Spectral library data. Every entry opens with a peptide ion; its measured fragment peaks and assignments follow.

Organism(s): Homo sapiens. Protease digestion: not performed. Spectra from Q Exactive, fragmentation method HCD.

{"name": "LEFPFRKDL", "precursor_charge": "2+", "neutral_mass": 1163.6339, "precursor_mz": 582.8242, "ions": [[84.04, 3, "imm(E-H2O)"], [84.08, 5, "imm(K-NH3)"], [86.10, 66, "imm(L/I)"], [86.16, 4], [89.06, 4], [102.06, 7, "imm(E)"], [104.07, 6], [110.07, 3], [116.07, 13], [120.08, 52, "imm(F)"], [122.08, 4], [129.10, 9], [131.07, 2], [132.10, 8, "y1"], [133.09, 3], [136.08, 4], [147.10, 6], [166.09, 20], [168.14, 3], [187.07, 2], [187.11, 3], [189.09, 9], [197.13, 3], [201.12, 4], [203.10, 3], [207.11, 3], [215.14, 52, "a2"], [217.08, 11], [217.13, 2], [229.12, 3, "y2-H2O"], [231.10, 4], [243.13, 100, "b2"], [247.13, 3, "y2"], [248.18, 4], [249.12, 6, "EF-CO internal"], [253.12, 21], [277.12, 4, "EF internal"], [362.11, 4], [388.23, 26, "y6++"], [390.20, 7, "b3"], [396.21, 5], [405.22, 7], [452.75, 3, "y7-H2O++"], [461.76, 67, "y7++"], [517.28, 13, "b8++"], [526.28, 20, "y8++"], [565.32, 3], [644.35, 7, "PFRKD internal"], [662.36, 5], [676.40, 3], [678.39, 9, "y5"], [685.39, 3], [697.42, 2], [758.42, 3, "y6-NH3"], [775.44, 98, "y6"], [791.42, 5], [809.43, 4], [814.43, 7], [836.45, 3], [905.49, 2, "y7-NH3"], [913.50, 5], [922.51, 53, "y7"], [949.54, 3], [1051.56, 11, "y8"]]}
Est. probability: 99%

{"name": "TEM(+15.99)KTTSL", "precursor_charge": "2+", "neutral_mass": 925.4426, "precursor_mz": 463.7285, "ions": [[70.07, 22], [72.08, 21], [74.06, 46, "a1"], [84.05, 18, "imm(E-H2O)"], [84.08, 20, "imm(K-NH3)"], [86.10, 89, "imm(L/I)"], [89.06, 11], [91.06, 7], [102.06, 14, "imm(E)"], [104.07, 15], [110.07, 13], [122.08, 20], [129.10, 28], [132.10, 67, "y1"], [133.09, 11], [134.08, 7], [140.07, 7], [159.08, 7], [168.07, 10], [173.09, 10], [173.13, 10], [185.09, 16], [187.07, 8], [189.09, 7, "TS internal"], [201.09, 7], [201.12, 14, "y2-H2O"], [203.10, 100, "a2"], [213.09, 10, "b2-H2O"], [219.13, 46, "y2"], [231.10, 63, "b2"], [243.08, 9], [276.14, 17, "M(+15.99)K internal"], [353.22, 7], [359.03, 14], [360.03, 36], [361.03, 12], [377.19, 10, "M(+15.99)KT internal"], [380.17, 7], [389.18, 8, "b7-H2O++"], [413.20, 8, "y7++"], [422.72, 8], [430.09, 25], [431.09, 14], [431.73, 8, "parent-CH4SO++"], [436.71, 11], [442.24, 16], [442.44, 14], [442.64, 11], [449.75, 13], [454.72, 8, "parent-H2O++"], [455.04, 7], [455.24, 9], [549.32, 24, "y5"], [565.26, 7], [568.28, 9], [632.36, 22, "y6-CH4SO"], [676.30, 7], [678.35, 8, "y6-H2O"], [690.31, 7, "b6-H2O"], [696.36, 72, "y6"], [708.32, 8, "b6"], [777.34, 7, "b7-H2O"], [795.35, 9, "b7"], [825.40, 7, "y7"]]}
Est. probability: 99%

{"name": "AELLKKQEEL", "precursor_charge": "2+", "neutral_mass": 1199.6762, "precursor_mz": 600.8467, "ions": [[84.04, 26, "imm(E-H2O)"], [84.08, 41, "imm(K-NH3)"], [86.10, 100, "imm(L/I)"], [87.04, 14], [89.06, 18], [101.07, 29, "imm(Q)"], [102.06, 18, "imm(E)"], [104.07, 53], [110.07, 41], [120.08, 17], [122.08, 39], [129.10, 97], [132.10, 27, "y1"], [133.09, 20], [136.08, 74], [147.10, 29], [173.09, 47, "a2"], [201.09, 76, "b2"], [201.12, 12], [212.14, 16], [216.12, 35], [228.13, 15], [229.12, 16], [243.13, 29, "y2-H2O"], [265.12, 27], [290.20, 14], [293.11, 14], [314.17, 47, "b3"], [342.25, 14], [366.18, 18], [416.23, 12], [454.24, 19], [487.26, 38], [500.81, 44, "y8++"], [534.74, 12], [535.31, 26], [543.75, 18], [544.31, 31], [565.33, 13, "y9++"], [568.32, 14], [582.33, 19], [583.32, 14], [591.32, 32], [592.31, 24], [592.79, 13], [598.33, 13], [643.34, 18], [646.34, 22, "y5"], [664.36, 14], [699.39, 27], [726.39, 12], [727.40, 14], [756.43, 16, "y6-H2O"], [774.44, 35, "y6"], [826.46, 16], [836.44, 27], [869.51, 14, "y7-H2O"], [887.52, 35, "y7"], [888.51, 22], [889.49, 16], [907.48, 29], [954.52, 15], [1000.61, 19, "y8"], [1096.56, 13]]}
Est. probability: 99%

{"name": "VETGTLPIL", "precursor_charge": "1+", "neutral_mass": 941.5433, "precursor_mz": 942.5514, "ions": [[70.07, 19, "imm(P)"], [71.05, 6], [72.08, 17, "imm(V)"], [73.07, 58], [75.04, 33], [84.08, 8], [86.10, 40, "imm(L/I)"], [87.04, 7], [101.06, 6], [104.07, 6], [113.06, 14], [120.08, 11], [122.08, 11], [129.05, 7], [129.09, 10], [129.10, 15], [131.07, 37], [132.10, 7, "y1"], [136.08, 8], [147.10, 100], [149.08, 28], [183.15, 15], [185.12, 8], [187.10, 6], [203.13, 19], [205.11, 7], [211.14, 32], [215.14, 6], [221.14, 8], [223.12, 6], [229.12, 8, "b2"], [243.13, 8], [245.19, 8, "y2"], [282.18, 9], [312.15, 6], [330.17, 8, "b3"], [338.20, 5], [342.24, 63, "y3"], [353.15, 6], [355.20, 9], [359.15, 5], [369.21, 7, "GTLP internal"], [371.16, 8], [413.28, 29], [425.24, 5], [455.32, 12, "y4"], [466.22, 6], [470.22, 16, "b5-H2O"], [484.24, 19], [488.24, 9, "b5"], [500.31, 6], [502.25, 11], [538.29, 8], [555.31, 8], [556.30, 8], [565.30, 13], [573.33, 14, "a6"], [583.31, 42, "b6-H2O"], [600.30, 6], [601.32, 23, "b6"], [680.36, 9, "b7-H2O"], [713.38, 5], [793.44, 7, "b8-H2O"], [811.45, 6, "b8"]]}
Est. probability: 99%

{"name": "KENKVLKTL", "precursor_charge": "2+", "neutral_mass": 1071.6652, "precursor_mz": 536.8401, "ions": [[84.04, 8, "imm(E-H2O)"], [84.08, 61, "imm(K-NH3)"], [86.10, 26, "imm(L/I)"], [89.06, 6], [101.07, 14], [101.11, 7, "a1"], [102.06, 11, "imm(E)"], [104.07, 8], [110.07, 25], [120.08, 12], [122.08, 9], [129.10, 100], [132.10, 12, "y1"], [136.08, 5], [155.08, 5], [166.05, 6], [173.09, 23], [201.09, 17], [213.12, 5], [215.14, 9, "y2-H2O"], [219.13, 6], [233.15, 31, "y2"], [240.13, 22, "b2-H2O"], [249.12, 8], [258.15, 5, "b2"], [277.12, 5], [299.06, 13], [329.15, 8], [356.19, 8], [361.24, 7, "y3"], [370.21, 6], [412.26, 5, "b7-NH3++"], [414.20, 6], [420.77, 25, "b7++"], [428.20, 10], [449.22, 5], [453.29, 8], [462.78, 5, "b8-NH3++"], [471.30, 23, "b8++"], [471.72, 11], [480.30, 10], [480.73, 5], [496.26, 6], [500.28, 6, "b4"], [505.27, 18], [527.84, 16, "parent-H2O++"], [528.27, 11], [528.33, 21, "parent-NH3++"], [528.76, 13], [595.32, 14], [596.32, 16], [599.35, 6, "b5"], [703.31, 6], [712.44, 14, "b6"], [743.35, 7], [752.39, 6], [813.48, 5], [815.53, 7, "y7"], [816.40, 11], [840.53, 14, "b7"], [854.39, 6], [871.42, 5], [944.58, 8, "y8"], [945.43, 8]]}
Est. probability: 99%